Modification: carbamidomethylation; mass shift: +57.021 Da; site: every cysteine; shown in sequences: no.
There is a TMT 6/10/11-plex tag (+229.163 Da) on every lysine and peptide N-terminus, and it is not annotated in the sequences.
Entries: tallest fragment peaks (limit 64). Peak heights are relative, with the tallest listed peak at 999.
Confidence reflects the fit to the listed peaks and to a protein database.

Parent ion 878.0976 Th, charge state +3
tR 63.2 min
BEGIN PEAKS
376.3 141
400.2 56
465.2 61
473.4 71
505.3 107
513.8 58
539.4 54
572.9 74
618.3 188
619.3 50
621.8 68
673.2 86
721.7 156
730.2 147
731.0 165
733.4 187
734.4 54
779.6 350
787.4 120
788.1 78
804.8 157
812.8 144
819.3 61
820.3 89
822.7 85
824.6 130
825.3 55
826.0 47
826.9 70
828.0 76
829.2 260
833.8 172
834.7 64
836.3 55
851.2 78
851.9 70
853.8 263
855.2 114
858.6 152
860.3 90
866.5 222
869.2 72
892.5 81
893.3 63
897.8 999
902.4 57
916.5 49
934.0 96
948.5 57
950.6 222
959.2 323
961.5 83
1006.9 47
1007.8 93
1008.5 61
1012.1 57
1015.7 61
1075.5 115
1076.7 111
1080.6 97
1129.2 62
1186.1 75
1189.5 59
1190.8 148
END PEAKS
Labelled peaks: y1 +K 376.3; y2 +E 505.3; y3 +L 618.3; y4 +D 733.4; y6 +LD 961.5; y7 +N 1075.5; b4^2 513.8; b6^2 +SE 621.8; b8^2 +AE 721.7; b9^2 +D 779.6; b10^2 +N 836.3; b12^2 +LD 950.6; b13^2 +D 1007.8; b15^2 +LE 1129.2; b3-H3PO4^2 400.2; b6-H3PO4^2 572.9; b8-H3PO4^2 673.2; b9-H3PO4^2 730.2; b10-H3PO4^2 787.4; y14^2 or b13-H3PO4^2 959.2; y3 iso1 619.3; y4 iso1 734.4
Leading candidate: KET(ph)ESEAEDNLDDLEK
Match probability: 90%
Also possible: KETES(ph)EAEDNLDDLEK, 10%
Modified residues: phosphorylation on T3
Monoisotopic mass: 2631.2773 Da
Precursor mass error: -2.4 ppm
Intensity explained: 36%
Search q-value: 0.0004
Measured neutral mass: 2631.271 Da

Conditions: This sample is of Homo sapiens origin. Experimental condition: strain: HEK293T; material: cells; extract: phosphopeptide enrichment (Fe-NTA); fraction: 3. Proteolytic enzyme: trypsin. Run on Orbitrap Fusion Lumos, fragmented with CID. Fragment masses are of low resolution, good to about 0.5 m/z.